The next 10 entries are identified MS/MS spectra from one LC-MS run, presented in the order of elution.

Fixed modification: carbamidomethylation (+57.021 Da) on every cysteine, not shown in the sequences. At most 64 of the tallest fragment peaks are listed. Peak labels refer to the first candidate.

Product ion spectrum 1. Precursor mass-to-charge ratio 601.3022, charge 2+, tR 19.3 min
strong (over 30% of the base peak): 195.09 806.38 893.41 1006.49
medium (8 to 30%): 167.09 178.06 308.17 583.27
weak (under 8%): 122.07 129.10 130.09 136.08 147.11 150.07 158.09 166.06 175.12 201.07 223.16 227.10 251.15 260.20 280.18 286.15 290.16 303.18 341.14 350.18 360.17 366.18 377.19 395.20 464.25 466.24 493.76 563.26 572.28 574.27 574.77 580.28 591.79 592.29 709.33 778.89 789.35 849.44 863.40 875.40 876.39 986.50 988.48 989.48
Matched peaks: 129.10 -> y1-H2O | 147.11 -> y1 | 875.40 -> b9-NH3 | 849.44 -> y8 | 136.08 -> imm Y | 493.76 -> y9++ | 986.50 -> y9 | 130.09 -> y1-NH3 | 464.25 -> y4
Candidates, best first:
* SQHNSALGPYK (0.90)
Molecular formula: C52H80N16O17; Calculated monoisotopic mass: 1200.5887 Da; Precursor mass error: +0.9 ppm
Probable second peptide in the scan: GHLSPENYQR [z=2] - 175.12 -> y1 | 195.09 -> b2 | 303.18 -> y2 | 308.17 -> b3 | 395.20 -> b4 | 466.24 -> y3 | 580.28 -> y4 | 709.33 -> y5 | 806.38 -> y6 | 893.41 -> y7 | 1006.49 -> y8

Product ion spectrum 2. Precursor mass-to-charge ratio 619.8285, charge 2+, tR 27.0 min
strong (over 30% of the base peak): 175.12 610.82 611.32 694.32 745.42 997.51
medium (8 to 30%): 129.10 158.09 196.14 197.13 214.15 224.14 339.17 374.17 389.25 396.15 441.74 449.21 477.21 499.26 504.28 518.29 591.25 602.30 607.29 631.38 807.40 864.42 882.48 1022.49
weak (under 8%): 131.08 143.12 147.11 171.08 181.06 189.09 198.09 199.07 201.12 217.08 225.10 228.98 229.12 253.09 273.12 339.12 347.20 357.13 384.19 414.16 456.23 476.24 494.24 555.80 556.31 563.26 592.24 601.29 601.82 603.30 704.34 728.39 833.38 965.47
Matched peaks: 611.32 -> prec-NH3++ | 175.12 -> y1 | 610.82 -> prec-H2O++ | 745.42 -> y6 | 997.51 -> y8 | 882.48 -> y7 | 441.74 -> y7++ | 631.38 -> y5 | 518.29 -> y4 | 214.15 -> a2 | 499.26 -> y8++ | 591.25 -> b5-NH3 | 389.25 -> y3 | 158.09 -> y1-NH3 | 477.21 -> b4-NH3 | 224.14 -> b2-H2O | 253.09 -> internal DH | 201.12 -> internal LD-CO | 704.34 -> b6-NH3 | 728.39 -> y6-NH3 | 229.12 -> internal LD | 833.38 -> b7-NH3 | 225.10 -> internal DH-CO | 555.80 -> y9++ | 494.24 -> b4
Candidates, best first:
* QLDHNIETLR (0.99)
Molecular formula: C52H87N17O18; Calculated monoisotopic mass: 1237.6415 Da; Precursor mass error: +0.8 ppm

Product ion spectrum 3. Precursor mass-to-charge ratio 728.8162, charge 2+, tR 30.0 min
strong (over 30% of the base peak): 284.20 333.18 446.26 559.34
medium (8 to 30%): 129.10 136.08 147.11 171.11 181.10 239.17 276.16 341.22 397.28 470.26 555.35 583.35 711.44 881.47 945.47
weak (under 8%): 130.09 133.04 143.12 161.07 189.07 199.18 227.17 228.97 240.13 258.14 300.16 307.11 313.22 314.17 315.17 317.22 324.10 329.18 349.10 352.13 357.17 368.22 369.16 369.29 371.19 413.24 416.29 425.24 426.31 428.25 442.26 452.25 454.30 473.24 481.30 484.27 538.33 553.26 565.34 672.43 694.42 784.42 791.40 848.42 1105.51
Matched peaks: 136.08 -> imm Y | 945.47 -> y9 | 881.47 -> y9-CH4SO | 147.11 -> y1 | 129.10 -> y1-H2O | 133.04 -> imm C(cam) | 352.13 -> b3 | 473.24 -> y9++ | 189.07 -> b2 | 848.42 -> y8 | 161.07 -> a2 | 791.40 -> y7 | 784.42 -> y8-CH4SO | 130.09 -> y1-NH3 | 553.26 -> y10++ | 1105.51 -> y10
Candidates, best first:
* GMYCPGPVM(ox)ETAK (0.90)
Molecular formula: C61H97N15O20S3; Calculated monoisotopic mass: 1455.6196 Da; Precursor mass error: -1.2 ppm

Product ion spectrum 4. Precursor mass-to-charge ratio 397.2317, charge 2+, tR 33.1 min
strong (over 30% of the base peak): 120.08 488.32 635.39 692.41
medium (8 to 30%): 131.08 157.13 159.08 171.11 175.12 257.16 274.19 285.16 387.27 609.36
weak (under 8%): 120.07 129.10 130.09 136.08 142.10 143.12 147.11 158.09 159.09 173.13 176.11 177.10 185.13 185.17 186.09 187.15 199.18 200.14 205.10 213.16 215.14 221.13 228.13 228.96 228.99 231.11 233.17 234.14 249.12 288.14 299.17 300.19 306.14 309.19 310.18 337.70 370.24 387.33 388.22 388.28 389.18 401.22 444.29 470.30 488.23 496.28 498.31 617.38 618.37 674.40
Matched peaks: 120.08 -> imm F | 488.32 -> y4 | 692.41 -> y6 | 635.39 -> y5 | 131.08 -> a2 | 159.08 -> b2 | 387.27 -> y3 | 175.12 -> y1 | 257.16 -> y2-NH3 | 274.19 -> y2 | 177.10 -> internal GF-CO | 337.70 -> y6-H2O++ | 215.14 -> internal TI | 306.14 -> b3 | 617.38 -> y5-H2O | 185.17 -> internal IV-CO | 187.15 -> internal TI-CO | 674.40 -> y6-H2O | 158.09 -> y1-NH3 | 249.12 -> internal FT | 288.14 -> b3-H2O | 221.13 -> internal FT-CO | 370.24 -> y3-NH3 | 213.16 -> internal IV | 231.11 -> internal FT-H2O | 309.19 -> y5-H2O++ | 388.22 -> prec-H2O++ | 205.10 -> internal GF | 389.18 -> b4-H2O
Candidates, best first:
* TGFTIVR (0.99)
Molecular formula: C36H60N10O10; Calculated monoisotopic mass: 792.4494 Da; Precursor mass error: -0.7 ppm

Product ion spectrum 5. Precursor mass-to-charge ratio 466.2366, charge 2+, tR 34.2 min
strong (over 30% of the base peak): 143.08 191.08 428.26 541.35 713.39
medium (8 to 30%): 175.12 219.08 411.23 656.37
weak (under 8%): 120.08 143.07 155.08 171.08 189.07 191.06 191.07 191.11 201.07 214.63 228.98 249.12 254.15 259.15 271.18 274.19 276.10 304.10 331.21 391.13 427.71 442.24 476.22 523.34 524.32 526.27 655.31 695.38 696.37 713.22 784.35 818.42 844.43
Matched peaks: 713.39 -> y7 | 191.08 -> a2 | 541.35 -> y5 | 428.26 -> y4 | 219.08 -> b2 | 411.23 -> y4-NH3 | 175.12 -> y1 | 656.37 -> y6 | 304.10 -> internal MGD | 391.13 -> b4 | 276.10 -> b3 | 696.37 -> y7-NH3 | 695.38 -> y7-H2O | 155.08 -> internal PG | 254.15 -> internal PGV | 331.21 -> y3 | 524.32 -> y5-NH3 | 214.63 -> y4++ | 844.43 -> y8 | 189.07 -> internal MG | 274.19 -> y2 | 271.18 -> y5++ | 201.07 -> b2-H2O
Candidates, best first:
* SMGDLPGVR (0.99)
Molecular formula: C38H66N12O13S; Calculated monoisotopic mass: 930.4593 Da; Precursor mass error: -0.7 ppm

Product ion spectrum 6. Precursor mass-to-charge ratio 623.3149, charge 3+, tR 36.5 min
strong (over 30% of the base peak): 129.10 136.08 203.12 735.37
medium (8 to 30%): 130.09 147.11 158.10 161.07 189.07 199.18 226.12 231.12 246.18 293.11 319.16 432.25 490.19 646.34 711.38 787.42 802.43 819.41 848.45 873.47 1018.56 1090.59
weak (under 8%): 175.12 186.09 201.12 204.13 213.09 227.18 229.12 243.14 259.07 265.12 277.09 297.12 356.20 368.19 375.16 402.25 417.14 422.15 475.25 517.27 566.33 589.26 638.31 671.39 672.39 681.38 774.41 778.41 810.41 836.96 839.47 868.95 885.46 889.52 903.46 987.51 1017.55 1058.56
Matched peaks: 203.12 -> a2 | 735.37 -> y6 | 129.10 -> y1-H2O | 136.08 -> imm Y | 246.18 -> y2 | 147.11 -> y1 | 490.19 -> internal PYND | 231.12 -> b2 | 848.45 -> y7 | 130.09 -> y1-NH3 | 1090.59 -> y9 | 819.41 -> y14++ | 787.42 -> y14-CH4SO++ | 589.26 -> internal PYNDV | 475.25 -> y4 | 868.95 -> y15++ | 243.14 -> internal NK | 277.09 -> internal EM(ox) | 229.12 -> internal VE | 638.31 -> y5 | 810.41 -> y14-H2O++ | 201.12 -> internal VE-CO | 375.16 -> internal PYN | 368.19 -> y6++ | 681.38 -> y12++ | 259.07 -> internal EM(ox)-H2O
Candidates, best first:
* MVEM(ox)TGINKLPYNDVK (0.99)
Molecular formula: C81H134N20O26S2; Calculated monoisotopic mass: 1866.9220 Da; Precursor mass error: +0.5 ppm

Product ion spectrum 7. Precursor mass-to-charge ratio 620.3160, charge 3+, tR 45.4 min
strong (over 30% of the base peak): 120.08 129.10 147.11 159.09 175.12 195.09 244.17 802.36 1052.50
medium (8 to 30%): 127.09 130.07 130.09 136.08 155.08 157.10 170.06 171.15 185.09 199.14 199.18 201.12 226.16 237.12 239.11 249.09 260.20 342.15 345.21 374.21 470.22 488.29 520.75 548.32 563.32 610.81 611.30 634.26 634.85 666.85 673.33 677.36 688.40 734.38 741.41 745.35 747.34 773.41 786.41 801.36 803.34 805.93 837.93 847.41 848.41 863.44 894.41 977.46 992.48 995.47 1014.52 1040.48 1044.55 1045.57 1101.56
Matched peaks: 175.12 -> y1 | 157.10 -> a2 | 666.85 -> y11++ | 773.41 -> y13++ | 185.09 -> b2 | 837.93 -> y14++ | 634.85 -> y11-CH4SO++ | 741.41 -> y13-CH4SO++ | 374.21 -> y6++ | 805.93 -> y14-CH4SO++
Candidates, best first:
* SPENVLM(ox)IPDSEISRR (0.90)
Molecular formula: C77H131N23O28S; Calculated monoisotopic mass: 1857.9255 Da; Precursor mass error: +0.4 ppm
Probable second peptide in the scan: HGFYEIFTPK [z=2] - 147.11 -> y1 | 195.09 -> b2 | 244.17 -> y2 | 342.15 -> b3 | 345.21 -> y3 | 634.26 -> b5 | 747.34 -> b6 | 894.41 -> b7 | 1101.56 -> y9

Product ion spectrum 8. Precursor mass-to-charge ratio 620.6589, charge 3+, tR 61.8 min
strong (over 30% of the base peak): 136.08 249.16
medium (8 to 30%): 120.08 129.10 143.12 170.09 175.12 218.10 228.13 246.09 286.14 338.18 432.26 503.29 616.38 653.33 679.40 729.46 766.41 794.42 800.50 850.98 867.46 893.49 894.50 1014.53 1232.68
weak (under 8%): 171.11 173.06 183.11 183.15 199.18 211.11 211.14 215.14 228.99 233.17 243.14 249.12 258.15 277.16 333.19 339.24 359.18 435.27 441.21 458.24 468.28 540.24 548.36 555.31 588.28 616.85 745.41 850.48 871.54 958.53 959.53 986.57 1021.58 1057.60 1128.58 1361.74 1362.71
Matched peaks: 616.38 -> y6 | 503.29 -> y5 | 175.12 -> y1 | 246.09 -> b2 | 729.46 -> y7 | 432.26 -> y4 | 218.10 -> a2 | 800.50 -> y8 | 359.18 -> b3 | 258.15 -> internal AVS | 333.19 -> y3 | 986.57 -> y10 | 1057.60 -> y11 | 871.54 -> y9 | 588.28 -> b6
Candidates, best first:
* NMITGASQADAAILAVSAR (0.99)
Molecular formula: C77H134N24O27S; Calculated monoisotopic mass: 1858.9571 Da; Precursor mass error: -1.2 ppm
Probable second peptide in the scan: YIDGLESPLKEPNKVDMIIFR [z=4] - 277.16 -> b2 | 435.27 -> y3 | 548.36 -> y4 | 679.40 -> y5 | 794.42 -> y6 | 893.49 -> y7 | 1232.68 -> y10 | 1361.74 -> y11

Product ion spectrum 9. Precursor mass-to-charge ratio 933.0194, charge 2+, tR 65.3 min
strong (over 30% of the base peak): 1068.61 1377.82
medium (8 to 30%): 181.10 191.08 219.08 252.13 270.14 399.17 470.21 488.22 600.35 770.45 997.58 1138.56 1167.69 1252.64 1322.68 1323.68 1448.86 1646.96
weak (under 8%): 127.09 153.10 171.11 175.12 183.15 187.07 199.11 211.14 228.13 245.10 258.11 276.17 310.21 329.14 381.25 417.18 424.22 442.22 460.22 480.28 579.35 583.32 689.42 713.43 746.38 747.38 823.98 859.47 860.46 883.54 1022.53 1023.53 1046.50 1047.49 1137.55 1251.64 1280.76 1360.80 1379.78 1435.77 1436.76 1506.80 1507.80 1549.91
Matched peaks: 1377.82 -> y13 | 1068.61 -> y10 | 600.35 -> y5 | 770.45 -> y7 | 252.13 -> b3-CH4SO | 1167.69 -> y11 | 997.58 -> y9 | 191.08 -> a2 | 219.08 -> b2 | 1646.96 -> y16 | 270.14 -> internal APT | 1448.86 -> y14 | 470.21 -> b5-H2O | 181.10 -> internal PT-H2O | 399.17 -> b4-H2O | 488.22 -> b5 | 883.54 -> y8 | 175.12 -> y1 | 417.18 -> b4 | 689.42 -> y13++ | 1549.91 -> y15 | 1280.76 -> y12 | 460.22 -> a5 | 823.98 -> y16++ | 211.14 -> internal PL | 199.11 -> internal PT | 310.21 -> internal PLV | 480.28 -> internal PTAPL | 183.15 -> internal PL-CO | 424.22 -> b5-CH4SO | 713.43 -> y6 | 381.25 -> internal APLV | 276.17 -> y2 | 1360.80 -> y13-NH3 | 579.35 -> internal PTAPLV | 583.32 -> y5-NH3
Candidates, best first:
* M(ox)APTAPLVANLGLPQVTR (0.99)
Molecular formula: C82H141N23O24S; Calculated monoisotopic mass: 1864.0241 Da; Precursor mass error: +0.1 ppm
Probable second peptide in the scan: VAGEALALDYLSVEQQR [z=2] - 171.11 -> b2 | 228.13 -> b3 | 746.38 -> y6 | 859.47 -> y7 | 1022.53 -> y8 | 1137.55 -> y9

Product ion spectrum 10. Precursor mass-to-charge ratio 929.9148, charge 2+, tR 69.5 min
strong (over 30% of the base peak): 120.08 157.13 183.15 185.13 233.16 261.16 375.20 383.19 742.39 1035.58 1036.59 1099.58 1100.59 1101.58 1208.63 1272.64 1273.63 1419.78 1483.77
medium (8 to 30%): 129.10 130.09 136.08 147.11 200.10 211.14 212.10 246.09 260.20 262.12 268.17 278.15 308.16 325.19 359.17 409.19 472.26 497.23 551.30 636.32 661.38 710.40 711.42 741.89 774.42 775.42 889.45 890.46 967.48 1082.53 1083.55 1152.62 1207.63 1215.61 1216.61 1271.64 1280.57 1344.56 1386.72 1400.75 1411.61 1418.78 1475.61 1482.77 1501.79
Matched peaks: 185.13 -> b2 | 157.13 -> a2 | 147.11 -> y1 | 129.10 -> y1-H2O | 636.32 -> y5 | 130.09 -> y1-NH3 | 278.15 -> y2 | 967.48 -> y8 | 409.19 -> y3 | 1280.57 -> y11-CH4SO | 1344.56 -> y11 | 1475.61 -> y12 | 1411.61 -> y12-CH4SO
Candidates, best first:
* ALAQMDM(ox)DSMINLMMK (0.85)
Molecular formula: C75H131N19O25S5; Calculated monoisotopic mass: 1857.8167 Da; Precursor mass error: -0.9 ppm
Probable second peptide in the scan: IFNPLGDPLDNGPM(ox)VIK [z=2] - 260.20 -> y2 | 261.16 -> b2 | 375.20 -> b3 | 472.26 -> b4 | 774.42 -> y7 | 889.45 -> y8 | 1099.58 -> y10 | 1271.64 -> y12

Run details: Conditions of this sample: organism: Metallosphaera javensis; material: whole cells; treatment: none (host monoculture). The peptides result from digestion with trypsin. Spectra were recorded on Orbitrap Exploris 480 using HCD fragmentation.